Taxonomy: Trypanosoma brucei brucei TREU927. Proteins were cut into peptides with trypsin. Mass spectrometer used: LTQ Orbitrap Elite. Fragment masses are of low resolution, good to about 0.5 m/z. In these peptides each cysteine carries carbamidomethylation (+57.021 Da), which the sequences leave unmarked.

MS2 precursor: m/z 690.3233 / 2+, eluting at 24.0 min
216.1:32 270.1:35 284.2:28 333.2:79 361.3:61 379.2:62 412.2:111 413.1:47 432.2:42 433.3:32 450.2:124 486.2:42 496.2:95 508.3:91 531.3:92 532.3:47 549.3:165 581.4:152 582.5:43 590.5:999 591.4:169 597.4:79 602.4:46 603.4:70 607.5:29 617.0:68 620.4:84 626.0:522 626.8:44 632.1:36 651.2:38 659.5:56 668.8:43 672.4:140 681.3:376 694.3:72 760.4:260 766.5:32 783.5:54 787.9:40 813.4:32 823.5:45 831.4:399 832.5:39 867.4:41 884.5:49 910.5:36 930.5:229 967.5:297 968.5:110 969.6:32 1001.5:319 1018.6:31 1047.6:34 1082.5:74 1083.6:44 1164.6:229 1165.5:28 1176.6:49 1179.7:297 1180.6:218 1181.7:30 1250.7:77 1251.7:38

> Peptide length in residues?
Peptide length = 12 residues.

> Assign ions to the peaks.
333.2 -> y(3) +EGK | 496.2 -> y(4) +Y | 597.4 -> y(5) +T | 760.4 -> y(6) +Y | 831.4 -> y(7) +A | 930.5 -> y(8) +V | 1001.5 -> y(9) +A | 1164.6 -> y(10) +Y | 216.1 -> b(2) +NT | 379.2 -> b(3) +Y | 450.2 -> b(4) +A | 549.3 -> b(5) +V | 620.4 -> b(6) +A | 783.5 -> b(7) +Y | 884.5 -> b(8) +T | 1047.6 -> b(9) +Y | 1176.6 -> b(10) +E | 813.4 -> y(7)-H2O | 361.3 -> b(3)-H2O | 432.2 -> b(4)-H2O | 531.3 -> b(5)-H2O | 602.4 -> b(6)-H2O | 603.4 -> b(6)-NH3 | 867.4 -> b(8)-NH3 | 681.3 -> prec-H2O^2 | 832.5 -> y(7) isotope | 1165.5 -> y(10) isotope

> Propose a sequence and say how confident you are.
1) NTYAVAYTYEGK: 0.90